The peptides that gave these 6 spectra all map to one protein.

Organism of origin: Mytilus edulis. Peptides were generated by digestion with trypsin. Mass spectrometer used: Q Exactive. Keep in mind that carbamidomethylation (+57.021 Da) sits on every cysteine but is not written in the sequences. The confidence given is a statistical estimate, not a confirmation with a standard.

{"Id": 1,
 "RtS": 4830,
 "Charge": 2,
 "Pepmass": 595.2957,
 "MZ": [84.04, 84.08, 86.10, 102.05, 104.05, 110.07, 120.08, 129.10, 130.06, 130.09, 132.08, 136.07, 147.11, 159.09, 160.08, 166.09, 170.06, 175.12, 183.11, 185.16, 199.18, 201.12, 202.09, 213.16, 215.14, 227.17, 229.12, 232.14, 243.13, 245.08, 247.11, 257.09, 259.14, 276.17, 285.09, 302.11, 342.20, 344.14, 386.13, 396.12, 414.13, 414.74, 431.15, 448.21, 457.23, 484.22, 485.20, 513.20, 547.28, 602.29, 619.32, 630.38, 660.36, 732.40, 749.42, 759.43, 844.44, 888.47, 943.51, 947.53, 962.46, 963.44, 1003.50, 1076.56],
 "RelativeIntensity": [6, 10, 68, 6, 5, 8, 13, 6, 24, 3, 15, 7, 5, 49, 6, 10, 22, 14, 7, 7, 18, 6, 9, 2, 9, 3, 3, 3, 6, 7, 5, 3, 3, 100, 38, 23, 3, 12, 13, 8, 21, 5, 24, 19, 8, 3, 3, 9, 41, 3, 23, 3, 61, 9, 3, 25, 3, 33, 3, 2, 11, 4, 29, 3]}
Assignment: WDEVIVGDTR
Posterior probability: 0.99
Peak identities: {"y1+": 175.12, "y2+": 276.17, "y4+": 448.21, "y5+": 547.28, "y6+": 660.36, "y7+": 759.43, "y8+": 888.47, "y9+": 1003.50, "b2+": 302.11, "b3+": 431.15, "y2-NH3+": 259.14, "internal-VI-CO": 185.16, "internal-EV-CO": 201.12, "internal-VI": 213.16, "internal-EV": 229.12, "internal-DE": 245.08, "internal-EVI": 342.20, "internal-DEV": 344.14, "internal-DEVI": 457.23, "Imm-E-H2O": 84.04, "Imm-L/I": 86.10, "Imm-E": 102.05, "Imm-W": 159.09}

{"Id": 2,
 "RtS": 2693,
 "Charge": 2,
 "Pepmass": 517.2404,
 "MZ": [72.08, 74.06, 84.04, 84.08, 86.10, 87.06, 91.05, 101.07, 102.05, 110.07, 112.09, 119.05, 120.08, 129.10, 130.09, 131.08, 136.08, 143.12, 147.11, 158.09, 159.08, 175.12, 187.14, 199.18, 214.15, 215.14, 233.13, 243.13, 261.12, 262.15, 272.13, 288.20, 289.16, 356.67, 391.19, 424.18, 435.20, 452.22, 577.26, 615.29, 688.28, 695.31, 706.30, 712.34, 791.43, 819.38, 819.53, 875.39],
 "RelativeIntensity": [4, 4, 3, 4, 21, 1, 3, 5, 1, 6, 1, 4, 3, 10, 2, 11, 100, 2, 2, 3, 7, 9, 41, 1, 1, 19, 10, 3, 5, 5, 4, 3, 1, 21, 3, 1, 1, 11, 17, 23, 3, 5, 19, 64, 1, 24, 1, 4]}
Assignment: SAYPYYNR
Posterior probability: 0.99
Peak identities: {"y1+": 175.12, "y2+": 289.16, "y3+": 452.22, "y4+": 615.29, "y5+": 712.34, "y5++": 356.67, "y6+": 875.39, "b2+": 159.08, "y1-NH3+": 158.09, "y2-NH3+": 272.13, "y3-NH3+": 435.20, "y5-NH3+": 695.31, "a2+": 131.08, "internal-YP-CO": 233.13, "internal-YP": 261.12, "internal-YPY": 424.18, "Imm-N": 87.06, "Imm-R-NH3": 112.09, "Imm-Y": 136.08}
Apparently also in the isolation window: TLLEGEESR [z=2] - b2+ 215.14, y2+ 262.15, y3+ 391.19, y5+ 577.26, y6+ 706.30, y7+ 819.38

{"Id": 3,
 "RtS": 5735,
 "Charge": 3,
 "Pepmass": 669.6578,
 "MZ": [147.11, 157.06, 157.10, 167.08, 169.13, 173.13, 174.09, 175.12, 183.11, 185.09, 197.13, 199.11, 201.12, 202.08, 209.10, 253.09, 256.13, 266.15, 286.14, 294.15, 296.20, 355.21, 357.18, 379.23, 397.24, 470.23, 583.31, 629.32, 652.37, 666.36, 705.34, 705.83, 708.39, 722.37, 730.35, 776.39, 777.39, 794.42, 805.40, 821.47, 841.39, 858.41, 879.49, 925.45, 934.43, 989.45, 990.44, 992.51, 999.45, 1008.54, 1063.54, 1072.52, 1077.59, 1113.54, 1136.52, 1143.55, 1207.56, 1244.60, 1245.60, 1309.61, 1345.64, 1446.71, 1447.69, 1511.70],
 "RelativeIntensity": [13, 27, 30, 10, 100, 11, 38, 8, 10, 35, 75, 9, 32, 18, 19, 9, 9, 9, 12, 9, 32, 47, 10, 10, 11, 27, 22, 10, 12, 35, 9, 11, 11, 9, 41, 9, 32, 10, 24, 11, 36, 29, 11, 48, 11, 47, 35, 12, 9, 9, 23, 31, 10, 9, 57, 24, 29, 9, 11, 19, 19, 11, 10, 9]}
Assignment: NSPVVTTTAFMQM[Oxidation]LDHAK
Posterior probability: 0.99
Peak identities: {"y1+": 147.11, "y3+": 355.21, "y4+": 470.23, "y5+": 583.31, "y6+": 730.35, "y7+": 858.41, "y8+": 989.45, "y9+": 1136.52, "y10+": 1207.56, "y12++": 705.34, "y14++": 805.40, "b2+": 202.08, "y2-NH3+": 201.12, "y6-CH4SO+": 666.36, "y7-NH3+": 841.39, "y8-CH4SO+": 925.45, "y9-CH4SO+": 1072.52, "y10-CH4SO+": 1143.55, "y11-CH4SO+": 1244.60, "y13-CH4SO+": 1446.71, "a2+": 174.09, "internal-PVV": 296.20, "internal-PVVT": 397.24, "y11-CH4SO+ iso1": 1245.60}

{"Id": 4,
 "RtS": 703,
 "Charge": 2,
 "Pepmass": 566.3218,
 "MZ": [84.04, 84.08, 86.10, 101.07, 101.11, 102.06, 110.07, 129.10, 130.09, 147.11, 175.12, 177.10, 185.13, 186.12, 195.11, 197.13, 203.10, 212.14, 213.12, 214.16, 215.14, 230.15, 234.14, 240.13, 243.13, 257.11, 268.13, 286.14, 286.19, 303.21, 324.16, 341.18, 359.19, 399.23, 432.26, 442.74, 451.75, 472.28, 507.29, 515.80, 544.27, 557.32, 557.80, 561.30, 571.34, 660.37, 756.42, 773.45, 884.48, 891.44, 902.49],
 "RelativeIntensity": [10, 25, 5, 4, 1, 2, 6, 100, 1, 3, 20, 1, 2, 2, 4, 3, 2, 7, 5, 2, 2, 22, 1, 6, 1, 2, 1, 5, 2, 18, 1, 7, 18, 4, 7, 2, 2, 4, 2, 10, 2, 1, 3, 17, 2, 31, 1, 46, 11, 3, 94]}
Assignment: TKELVEEKR
Posterior probability: 0.99
Peak identities: {"y1+": 175.12, "y2+": 303.21, "y3+": 432.26, "y4+": 561.30, "y5+": 660.37, "y6+": 773.45, "y7+": 902.49, "y7++": 451.75, "y8++": 515.80, "b2+": 230.15, "b3+": 359.19, "b4+": 472.28, "b5+": 571.34, "y2-NH3+": 286.19, "y4-NH3+": 544.27, "y6-NH3+": 756.42, "y7-H2O+": 884.48, "y7-H2O++": 442.74, "y8-NH3++": 507.29, "b2-H2O+": 212.14, "b2-NH3+": 213.12, "b3-H2O+": 341.18, "parent-H2O++": 557.32, "internal-EL-CO": 215.14, "internal-EL": 243.13, "Imm-E-H2O": 84.04, "Imm-K-NH3": 84.08, "Imm-L/I": 86.10, "Imm-K": 101.11, "Imm-E": 102.06}

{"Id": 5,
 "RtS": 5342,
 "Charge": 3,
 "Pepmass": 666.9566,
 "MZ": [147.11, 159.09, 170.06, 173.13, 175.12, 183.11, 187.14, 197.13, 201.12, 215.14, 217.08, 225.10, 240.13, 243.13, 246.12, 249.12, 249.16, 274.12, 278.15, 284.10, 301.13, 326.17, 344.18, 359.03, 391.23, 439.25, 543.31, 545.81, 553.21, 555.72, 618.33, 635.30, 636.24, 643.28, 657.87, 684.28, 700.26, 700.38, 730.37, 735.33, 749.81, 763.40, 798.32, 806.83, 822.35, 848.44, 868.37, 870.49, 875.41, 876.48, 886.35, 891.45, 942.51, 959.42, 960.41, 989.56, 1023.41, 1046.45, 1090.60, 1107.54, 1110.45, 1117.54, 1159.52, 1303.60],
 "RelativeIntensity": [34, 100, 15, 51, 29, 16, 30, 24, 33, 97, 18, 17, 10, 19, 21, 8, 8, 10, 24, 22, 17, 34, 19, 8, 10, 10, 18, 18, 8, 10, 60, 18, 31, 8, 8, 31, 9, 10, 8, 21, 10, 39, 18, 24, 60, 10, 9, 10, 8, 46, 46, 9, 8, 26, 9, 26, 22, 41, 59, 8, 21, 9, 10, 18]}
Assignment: LSWNMGSLSHSVM[Oxidation]MSCR
Posterior probability: 0.90
Alternatives: LSWNMGSLSHSVMM[Oxidation]SCR 0.10
Localization is not certain.
Peak identities (first sequence): {"y1+": 175.12, "y4+": 553.21, "y5+": 700.26, "y7+": 886.35, "y8+": 1023.41, "y9+": 1110.45, "y9++": 555.72, "y12++": 684.28, "y13++": 749.81, "y14++": 806.83, "b2+": 201.12, "y6-CH4SO+": 735.33, "y7-CH4SO+": 822.35, "y9-CH4SO+": 1046.45, "y10-CH4SO+": 1159.52, "y14-NH3++": 798.32, "b2-H2O+": 183.11, "b9-NH3+": 959.42, "a2+": 173.13, "Imm-W": 159.09}

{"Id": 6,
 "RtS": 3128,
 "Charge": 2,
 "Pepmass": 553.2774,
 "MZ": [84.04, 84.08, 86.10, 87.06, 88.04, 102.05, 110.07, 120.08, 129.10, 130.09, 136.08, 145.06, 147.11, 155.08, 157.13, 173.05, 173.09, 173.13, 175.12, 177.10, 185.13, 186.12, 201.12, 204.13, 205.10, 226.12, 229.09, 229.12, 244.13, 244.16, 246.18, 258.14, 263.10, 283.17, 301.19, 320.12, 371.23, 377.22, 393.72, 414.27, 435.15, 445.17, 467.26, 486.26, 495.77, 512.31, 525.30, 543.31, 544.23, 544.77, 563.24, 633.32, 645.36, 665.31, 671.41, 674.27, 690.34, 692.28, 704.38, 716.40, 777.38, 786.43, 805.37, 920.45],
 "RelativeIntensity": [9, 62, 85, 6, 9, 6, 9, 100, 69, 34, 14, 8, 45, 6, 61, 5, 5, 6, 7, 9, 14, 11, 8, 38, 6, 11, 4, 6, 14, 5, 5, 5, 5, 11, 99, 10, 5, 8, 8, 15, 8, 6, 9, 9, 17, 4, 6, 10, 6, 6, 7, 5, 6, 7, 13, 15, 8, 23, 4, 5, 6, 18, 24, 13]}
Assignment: DGFDKELPGK
Posterior probability: 0.99
Peak identities: {"y1+": 147.11, "y2+": 204.13, "y3+": 301.19, "y4+": 414.27, "y5+": 543.31, "y6+": 671.41, "y7+": 786.43, "y7++": 393.72, "y8++": 467.26, "y9++": 495.77, "b2+": 173.05, "b3+": 320.12, "b4+": 435.15, "b5+": 563.24, "b6+": 692.28, "b7+": 805.37, "y1-H2O+": 129.10, "y1-NH3+": 130.09, "y2-H2O+": 186.12, "y3-H2O+": 283.17, "y5-H2O+": 525.30, "b6-H2O+": 674.27, "a1+": 88.04, "a2+": 145.06, "a7+": 777.38, "parent-NH3++": 544.77, "internal-PG": 155.08, "internal-GF-CO": 177.10, "internal-GF": 205.10, "internal-DK": 244.13, "internal-KE": 258.14, "internal-FD": 263.10, "internal-KEL": 371.23, "internal-DKEL": 486.26, "Imm-E-H2O": 84.04, "Imm-K-NH3": 84.08, "Imm-L/I": 86.10, "Imm-E": 102.05, "Imm-F": 120.08}

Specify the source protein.
Guanylate cyclase (MEDL_20073, A0A8S3RGD5).